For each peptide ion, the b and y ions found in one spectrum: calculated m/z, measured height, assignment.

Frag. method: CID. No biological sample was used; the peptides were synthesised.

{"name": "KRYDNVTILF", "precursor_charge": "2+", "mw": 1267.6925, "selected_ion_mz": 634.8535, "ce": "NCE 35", "ions": [[279.170, 209, "y2"], [285.203, 21, "b2"], [339.172, 6, "b5^2"], [388.706, 26, "b6^2"], [392.254, 15, "y3"], [439.230, 68, "b7^2"], [448.267, 13, "b3"], [493.302, 35, "y4"], [495.772, 878, "b8^2"], [552.314, 999, "b9^2"], [563.294, 171, "b4"], [592.370, 5, "y5"], [677.337, 48, "b5"], [706.413, 46, "y6"], [776.405, 179, "b6"], [821.440, 2, "y7"], [877.453, 98, "b7"], [984.504, 10, "y8"], [990.537, 497, "b8"], [1103.621, 35, "b9"], [1140.605, 11, "y9"]]}

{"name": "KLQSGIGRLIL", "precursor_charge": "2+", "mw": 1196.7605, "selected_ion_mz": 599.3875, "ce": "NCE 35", "ions": [[242.186, 78, "b2"], [245.186, 21, "y2"], [286.200, 1, "y5^2"], [314.195, 1, "b6^2"], [342.742, 1, "y6^2"], [358.270, 9, "y3"], [370.245, 55, "b3"], [371.253, 10, "y7^2"], [420.756, 105, "b8^2"], [457.277, 45, "b4"], [477.298, 349, "b9^2"], [478.798, 34, "y9^2"], [514.298, 49, "b5"], [514.371, 49, "y4"], [533.840, 999, "b10^2"], [535.340, 32, "y10^2"], [571.393, 289, "y5"], [627.382, 75, "b6"], [684.404, 94, "b7"], [684.477, 94, "y6"], [741.498, 236, "y7"], [828.530, 475, "y8"], [840.505, 34, "b8"], [953.589, 42, "b9"], [956.589, 531, "y9"], [1066.673, 17, "b10"], [1069.673, 358, "y10"]]}

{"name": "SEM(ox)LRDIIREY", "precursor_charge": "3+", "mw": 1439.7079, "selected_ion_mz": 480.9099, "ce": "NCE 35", "ions": [[182.081, 128, "y1"], [217.082, 198, "b2"], [234.116, 2, "y3^2"], [290.658, 23, "y4^2"], [311.124, 18, "y2"], [317.155, 75, "b5^2"], [347.200, 24, "y5^2"], [364.117, 42, "b3"], [374.668, 58, "b6^2"], [431.210, 71, "b7^2"], [467.225, 139, "y3"], [539.306, 224, "y8^2"], [565.803, 27, "b9^2"], [580.309, 287, "y4"], [612.824, 999, "y9^2"], [633.302, 21, "b5"], [677.345, 119, "y10^2"], [693.393, 34, "y5"], [748.329, 44, "b6"], [808.420, 30, "y6"], [861.413, 19, "b7"], [974.498, 2, "b8"]]}

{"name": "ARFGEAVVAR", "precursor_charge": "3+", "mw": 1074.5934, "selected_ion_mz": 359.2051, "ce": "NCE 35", "ions": [[173.116, 112, "y3^2"], [175.119, 66, "y1"], [188.111, 1, "b3^2"], [222.650, 209, "y4^2"], [228.146, 23, "b2"], [246.156, 272, "y2"], [258.169, 125, "y5^2"], [281.143, 90, "b5^2"], [316.661, 325, "b6^2"], [322.690, 14, "y6^2"], [345.224, 999, "y3"], [366.195, 297, "b7^2"], [375.214, 8, "b3"], [415.730, 151, "b8^2"], [424.735, 24, "y8^2"], [432.235, 10, "b4"], [444.293, 189, "y4"], [451.248, 17, "b9^2"], [502.785, 12, "y9^2"], [515.330, 51, "y5"], [561.278, 131, "b5"], [632.315, 249, "b6"], [644.373, 1, "y6"], [701.394, 1, "y7"], [731.383, 84, "b7"], [830.452, 1, "b8"]]}

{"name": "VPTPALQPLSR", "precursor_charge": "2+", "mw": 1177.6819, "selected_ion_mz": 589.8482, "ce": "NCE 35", "ions": [[175.119, 7, "y1"], [197.128, 58, "b2"], [262.151, 14, "y2"], [298.176, 162, "b3"], [300.677, 3, "y5^2"], [357.219, 6, "y6^2"], [375.235, 7, "y3"], [392.737, 6, "y7^2"], [395.229, 3, "b4"], [441.264, 755, "y8^2"], [466.266, 23, "b5"], [472.288, 297, "y4"], [491.788, 427, "y9^2"], [540.314, 433, "y10^2"], [579.350, 38, "b6"], [600.346, 156, "y5"], [707.409, 71, "b7"], [713.430, 223, "y6"], [784.468, 96, "y7"], [804.461, 3, "b8"], [881.520, 999, "y8"], [917.545, 14, "b9"], [982.568, 273, "y9"], [1004.578, 10, "b10"], [1079.621, 17, "y10"]]}

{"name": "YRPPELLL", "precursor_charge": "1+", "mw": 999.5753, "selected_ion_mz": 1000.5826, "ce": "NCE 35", "ions": [[320.172, 67, "b2"], [358.270, 4, "y3"], [487.313, 1, "y4"], [514.277, 2, "b4"], [584.365, 36, "y5"], [643.320, 229, "b5"], [681.418, 999, "y6"], [756.404, 76, "b6"], [837.519, 11, "y7"], [869.488, 225, "b7"]]}

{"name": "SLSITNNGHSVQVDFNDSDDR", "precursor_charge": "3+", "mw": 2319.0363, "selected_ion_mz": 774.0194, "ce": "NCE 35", "ions": [[288.155, 44, "b3"], [290.146, 44, "y2"], [304.120, 9, "y5^2"], [361.141, 6, "y6^2"], [401.239, 12, "b4"], [405.173, 27, "y3"], [492.189, 104, "y8^2"], [492.205, 104, "y4"], [502.287, 43, "b5"], [506.246, 132, "b10^2"], [541.723, 82, "y9^2"], [555.781, 35, "b11^2"], [607.232, 173, "y5"], [616.330, 66, "b6"], [619.810, 94, "b12^2"], [655.286, 44, "y11^2"], [698.802, 103, "y12^2"], [721.275, 279, "y6"], [726.857, 152, "b14^2"], [730.373, 134, "b7"], [767.332, 17, "y13^2"], [787.394, 27, "b8"], [795.843, 35, "y14^2"], [800.392, 41, "b15^2"], [857.413, 218, "b16^2"], [868.343, 285, "y7"], [924.453, 48, "b9"], [960.409, 58, "y17^2"], [1011.485, 9, "b10"], [1015.956, 97, "b19^2"], [1060.467, 999, "y19^2"], [1082.438, 336, "y9"], [1110.554, 37, "b11"], [1210.497, 58, "y10"], [1238.612, 17, "b12"], [1337.681, 58, "b13"], [1396.598, 9, "y12"], [1452.708, 16, "b14"], [1599.776, 3, "b15"]]}

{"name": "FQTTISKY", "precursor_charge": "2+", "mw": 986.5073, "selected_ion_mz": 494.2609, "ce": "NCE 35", "ions": [[182.081, 110, "y1"], [276.134, 471, "b2"], [306.174, 1, "y5^2"], [310.176, 65, "y2"], [356.697, 1, "y6^2"], [377.182, 69, "b3"], [397.208, 153, "y3"], [403.724, 54, "b7^2"], [420.727, 14, "y7^2"], [478.230, 25, "b4"], [510.292, 66, "y4"], [591.314, 80, "b5"], [611.340, 182, "y5"], [678.346, 43, "b6"], [712.388, 999, "y6"], [806.441, 187, "b7"], [840.446, 16, "y7"]]}

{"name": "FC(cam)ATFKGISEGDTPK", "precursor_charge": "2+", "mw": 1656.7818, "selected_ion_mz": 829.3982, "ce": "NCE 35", "ions": [[244.166, 59, "y2"], [308.106, 90, "b2"], [345.213, 184, "y3"], [367.172, 6, "y7^2"], [379.143, 65, "b3"], [452.225, 23, "y9^2"], [460.240, 15, "y4"], [463.234, 27, "b8^2"], [480.191, 66, "b4"], [506.750, 13, "b9^2"], [516.272, 11, "y10^2"], [517.262, 162, "y5"], [571.271, 17, "b10^2"], [589.806, 26, "y11^2"], [627.260, 99, "b5"], [640.330, 87, "y12^2"], [646.304, 100, "y6"], [657.295, 23, "b12^2"], [675.849, 275, "y13^2"], [707.819, 36, "b13^2"], [733.336, 320, "y7"], [755.354, 203, "b6"], [755.864, 203, "y14^2"], [756.345, 155, "b14^2"], [812.376, 239, "b7"], [846.420, 93, "y8"], [903.442, 999, "y9"], [925.460, 233, "b8"], [1012.492, 52, "b9"], [1031.537, 448, "y10"], [1141.535, 126, "b10"], [1178.605, 336, "y11"], [1198.556, 20, "b11"], [1279.653, 159, "y12"], [1313.583, 349, "b12"], [1350.690, 143, "y13"], [1414.631, 253, "b13"], [1510.721, 21, "y14"], [1511.683, 22, "b14"]]}

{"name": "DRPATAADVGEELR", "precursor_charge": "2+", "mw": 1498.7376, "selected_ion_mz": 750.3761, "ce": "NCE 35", "ions": [[272.135, 25, "b2"], [288.203, 72, "y2"], [342.177, 1, "b7^2"], [369.188, 1, "b3"], [409.206, 6, "y7^2"], [417.246, 33, "y3"], [440.225, 4, "b4"], [449.225, 2, "b9^2"], [477.736, 2, "b10^2"], [480.243, 2, "y9^2"], [541.273, 4, "b5"], [542.257, 3, "b11^2"], [546.288, 4, "y4"], [566.286, 1, "y11^2"], [603.310, 18, "y5"], [606.778, 3, "b12^2"], [612.310, 6, "b6"], [614.812, 16, "y12^2"], [663.320, 18, "b13^2"], [683.347, 138, "b7"], [692.863, 999, "y13^2"], [702.378, 396, "y6"], [798.374, 278, "b8"], [817.405, 21, "y7"], [888.442, 23, "y8"], [897.442, 18, "b9"], [954.464, 9, "b10"], [959.479, 26, "y9"], [1060.527, 21, "y10"], [1083.506, 40, "b11"], [1131.564, 12, "y11"], [1212.549, 100, "b12"], [1228.617, 177, "y12"], [1325.633, 20, "b13"]]}

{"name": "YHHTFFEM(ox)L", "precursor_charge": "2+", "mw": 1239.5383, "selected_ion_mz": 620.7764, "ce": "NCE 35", "ions": [[279.137, 133, "y2"], [301.130, 119, "b2"], [408.180, 70, "y3"], [417.190, 10, "b6^2"], [438.188, 64, "b3"], [481.711, 55, "b7^2"], [539.236, 84, "b4"], [539.245, 84, "y8^2"], [555.229, 999, "b8^2"], [555.248, 999, "y4"], [686.305, 140, "b5"], [702.317, 59, "y5"], [803.364, 47, "y6"], [833.373, 176, "b6"], [940.423, 90, "y7"], [962.416, 220, "b7"], [1077.482, 5, "y8"], [1109.451, 12, "b8"]]}

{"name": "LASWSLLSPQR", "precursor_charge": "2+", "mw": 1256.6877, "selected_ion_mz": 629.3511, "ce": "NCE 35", "ions": [[185.128, 7, "b2"], [272.160, 13, "b3"], [303.178, 7, "y2"], [357.219, 1, "y6^2"], [400.230, 451, "y3"], [458.240, 30, "b4"], [487.262, 999, "y4"], [493.775, 19, "y8^2"], [537.291, 122, "y9^2"], [545.272, 30, "b5"], [572.809, 7, "y10^2"], [600.346, 307, "y5"], [658.356, 116, "b6"], [713.430, 121, "y6"], [771.440, 312, "b7"], [800.462, 216, "y7"], [858.472, 119, "b8"], [955.525, 4, "b9"], [986.542, 53, "y8"], [1073.574, 74, "y9"], [1083.583, 22, "b10"], [1144.611, 5, "y10"]]}